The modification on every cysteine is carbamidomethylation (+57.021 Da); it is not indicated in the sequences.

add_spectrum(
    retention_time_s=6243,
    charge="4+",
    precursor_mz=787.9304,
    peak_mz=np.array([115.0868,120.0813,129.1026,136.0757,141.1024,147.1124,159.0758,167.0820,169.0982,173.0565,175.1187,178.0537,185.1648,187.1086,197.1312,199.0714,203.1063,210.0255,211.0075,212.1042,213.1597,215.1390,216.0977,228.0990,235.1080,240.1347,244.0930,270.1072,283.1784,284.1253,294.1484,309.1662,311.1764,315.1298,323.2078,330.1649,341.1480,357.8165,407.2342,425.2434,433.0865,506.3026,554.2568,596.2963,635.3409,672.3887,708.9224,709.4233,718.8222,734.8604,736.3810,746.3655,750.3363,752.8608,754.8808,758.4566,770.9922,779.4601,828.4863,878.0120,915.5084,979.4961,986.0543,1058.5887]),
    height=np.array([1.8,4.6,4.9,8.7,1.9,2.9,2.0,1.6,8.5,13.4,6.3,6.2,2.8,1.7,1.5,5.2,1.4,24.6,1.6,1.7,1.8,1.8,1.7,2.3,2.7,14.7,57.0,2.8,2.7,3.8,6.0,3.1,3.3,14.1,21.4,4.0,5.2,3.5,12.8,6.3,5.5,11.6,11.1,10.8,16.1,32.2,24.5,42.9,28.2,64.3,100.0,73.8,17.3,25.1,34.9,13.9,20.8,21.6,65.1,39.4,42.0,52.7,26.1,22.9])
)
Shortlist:
* DGAAPAAPPKPPKKNPVAYVVTGSVTEVLM(+15.99)K [0.90]
Modifications: oxidation on M30; Elemental formula: C142H234N36O42S; Monoisotopic mass: 3147.7002 Da; Intensity explained: 40%; Bond coverage: 11 of 30; Protein match: Phospholipid/glycerol acyltransferase domain-containing protein (CHLRE_05g248150v5, A0A2K3DS05); Measured neutral mass: 3147.692 Da
Fragment matches: 129.1026 = y1-H2O, 136.0757 = Imm-Y, 147.1124 = y1, 173.0565 = b2, 216.0977 = a3, 240.1347 = AAP internal, 244.0930 = b3, 294.1484 = y2, 309.1662 = y5-H2O++, 315.1298 = b4, 323.2078 = PPK internal, 330.1649 = VTE internal, 407.2342 = y3, 506.3026 = y4, 554.2568 = b7, 635.3409 = y5, 672.3887 = y6-CH4SO, 736.3810 = y6, 915.5084 = y9-CH4SO, 979.4961 = y9

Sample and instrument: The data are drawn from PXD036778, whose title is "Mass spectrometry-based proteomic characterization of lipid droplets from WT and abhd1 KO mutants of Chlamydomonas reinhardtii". The sample analysed here came from Chlamydomonas reinhardtii. Sample details: material: isolated lipid droplets; treatment: nitrogen starvation; genotype: abhd1-1 knockout. The protease used was trypsin. Mass spectrometer: Q Exactive HF.